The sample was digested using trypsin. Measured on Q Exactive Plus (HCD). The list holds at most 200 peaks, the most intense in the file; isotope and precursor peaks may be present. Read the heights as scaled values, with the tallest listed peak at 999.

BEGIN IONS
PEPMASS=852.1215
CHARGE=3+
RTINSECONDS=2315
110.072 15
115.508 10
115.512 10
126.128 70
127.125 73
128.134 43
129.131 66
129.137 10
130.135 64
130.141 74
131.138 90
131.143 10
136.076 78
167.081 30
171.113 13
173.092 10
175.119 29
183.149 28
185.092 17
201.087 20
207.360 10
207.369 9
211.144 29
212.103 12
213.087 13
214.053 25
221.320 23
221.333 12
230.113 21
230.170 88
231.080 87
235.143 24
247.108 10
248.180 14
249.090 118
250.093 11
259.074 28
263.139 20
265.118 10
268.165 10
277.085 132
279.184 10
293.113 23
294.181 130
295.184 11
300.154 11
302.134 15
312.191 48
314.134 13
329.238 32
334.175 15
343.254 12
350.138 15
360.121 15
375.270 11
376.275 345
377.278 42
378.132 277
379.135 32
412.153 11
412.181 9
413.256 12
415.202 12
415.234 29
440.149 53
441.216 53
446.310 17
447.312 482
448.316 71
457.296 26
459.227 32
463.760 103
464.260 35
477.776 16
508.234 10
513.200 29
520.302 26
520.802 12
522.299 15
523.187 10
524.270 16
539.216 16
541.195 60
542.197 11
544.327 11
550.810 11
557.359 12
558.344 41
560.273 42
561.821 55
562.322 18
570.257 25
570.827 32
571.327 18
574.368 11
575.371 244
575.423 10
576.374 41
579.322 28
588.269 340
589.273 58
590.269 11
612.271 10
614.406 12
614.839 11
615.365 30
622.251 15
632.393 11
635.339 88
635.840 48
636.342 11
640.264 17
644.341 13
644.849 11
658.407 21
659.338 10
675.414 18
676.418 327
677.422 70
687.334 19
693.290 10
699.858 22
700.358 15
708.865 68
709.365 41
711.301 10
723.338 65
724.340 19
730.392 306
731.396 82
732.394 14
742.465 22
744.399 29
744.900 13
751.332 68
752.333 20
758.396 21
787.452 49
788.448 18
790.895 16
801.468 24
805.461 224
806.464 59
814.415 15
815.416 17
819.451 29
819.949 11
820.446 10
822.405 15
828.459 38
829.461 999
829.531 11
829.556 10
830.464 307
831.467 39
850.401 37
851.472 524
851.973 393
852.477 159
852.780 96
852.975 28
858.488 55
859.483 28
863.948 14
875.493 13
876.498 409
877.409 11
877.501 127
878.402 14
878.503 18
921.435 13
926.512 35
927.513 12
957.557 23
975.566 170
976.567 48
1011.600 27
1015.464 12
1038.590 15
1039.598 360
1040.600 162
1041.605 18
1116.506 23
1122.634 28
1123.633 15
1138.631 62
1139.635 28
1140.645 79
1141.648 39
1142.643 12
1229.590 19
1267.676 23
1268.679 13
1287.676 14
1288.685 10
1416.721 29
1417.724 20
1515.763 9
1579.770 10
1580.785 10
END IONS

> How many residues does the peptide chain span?
A total of 19 residues.

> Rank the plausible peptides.
[TMT6plex]-VQSADVPITM[Oxidation]EYVAETQAK[TMT6plex]
Conf.: very strong, 99%

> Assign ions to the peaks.
829.461 b6, 447.312 y2, 876.498 y6, 1039.598 b8, 376.275 y1, 588.269 internal-PITM[Oxidation]E, 676.418 y4, 830.464 b6 13C, 730.392 b5, 378.132 internal-TM[Oxidation]E, 575.371 y3, 805.461 y5, 975.566 y7, 1040.600 b8 13C, 277.085 internal-M[Oxidation]E, 294.181 internal-PIT-H2O, 877.501 y6 13C, 249.090 internal-TM[Oxidation], 131.138 tag reporter, 230.170 cleaved tag, 231.080 internal-TM[Oxidation]-H2O, 731.396 b5 13C, 1140.645 b9, 136.076 imm(Y), 130.141 tag reporter, 127.125 tag reporter, 448.316 y2 13C, 126.128 tag reporter, 677.422 y4 13C, 751.332 internal-PITM[Oxidation]EY, 129.131 tag reporter, 130.135 tag reporter, 1138.631 y8, 541.195 internal-TM[Oxidation]EY, 806.464 y5 13C, 589.273 internal-PITM[Oxidation]E 13C, 858.488 y6-H2O, 440.149 internal-M[Oxidation]EY, 787.452 y5-H2O, 312.191 internal-PIT, 976.567 y7 13C, 128.134 tag reporter, 377.278 y1 13C, 576.374 y3 13C, 558.344 y3-NH3, 831.467 b6 13C2, 1141.648 b9 13C, 926.512 b7, 379.135 internal-TM[Oxidation]E 13C, 459.227 internal-PITM[Oxidation], 329.238 b1, 615.365 b4, 1416.721 b11, 211.144 internal-PI, 1122.634 b9-H2O, 1139.635 y8 13C, 259.074 internal-M[Oxidation]E-H2O, 183.149 internal-PI-CO, 1011.600 a8, 457.296 b2, 235.143 internal-YV-CO, 801.468 a6, 1267.676 y9, 957.557 y7-H2O, 293.113 internal-EY, 658.407 y4-H2O, 230.113 internal-TQ, 1417.724 b11 13C, 201.087 internal-AE, 263.139 internal-YV, 752.333 internal-PITM[Oxidation]EY 13C, 878.503 y6 13C2, 1041.605 b8 13C2, 539.216 internal-M[Oxidation]EYV, 334.175 internal-YVA, 1123.633 b9-H2O 13C, 302.134 internal-AET, 360.121 internal-TM[Oxidation]E-H2O, 1287.676 b10, 732.394 b5 13C2, 171.113 internal-VA, 1268.679 y9 13C, 1142.643 b9 13C2, 927.513 b7 13C, 557.359 y3-H2O, 212.103 internal-TQ-H2O, 295.184 internal-PIT-H2O 13C, 544.327 b3, 250.093 internal-TM[Oxidation] 13C, 300.154 internal-VAE, 542.197 internal-TM[Oxidation]EY 13C, 173.092 internal-AE-CO, 265.118 internal-EY-CO, 1288.685 b10 13C, 131.143 tag reporter, 129.137 tag reporter, 1515.763 y11

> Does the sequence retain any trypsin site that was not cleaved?
None were missed.